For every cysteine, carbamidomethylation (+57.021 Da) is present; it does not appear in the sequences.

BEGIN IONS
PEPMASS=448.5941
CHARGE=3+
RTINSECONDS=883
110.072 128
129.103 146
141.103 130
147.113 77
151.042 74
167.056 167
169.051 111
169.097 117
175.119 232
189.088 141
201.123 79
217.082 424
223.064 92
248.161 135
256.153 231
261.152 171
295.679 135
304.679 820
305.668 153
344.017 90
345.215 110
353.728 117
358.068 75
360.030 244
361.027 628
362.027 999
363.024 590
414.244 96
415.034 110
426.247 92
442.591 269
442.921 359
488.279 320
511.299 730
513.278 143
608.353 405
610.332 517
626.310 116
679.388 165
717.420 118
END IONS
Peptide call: QRGVPFQLRSR (60%)
Neutral mass: 1342.760 Da
Fragment annotation:
175.12  y1
442.59  precursor-H2O+++
442.92  precursor-NH3+++
608.35  y10++

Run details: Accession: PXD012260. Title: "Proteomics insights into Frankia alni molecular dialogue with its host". Origin (species): Frankia alni ACN14a. Recorded for this sample: strain: ACN14a. Proteins were digested with trypsin. For these measurements the instrument was Q Exactive.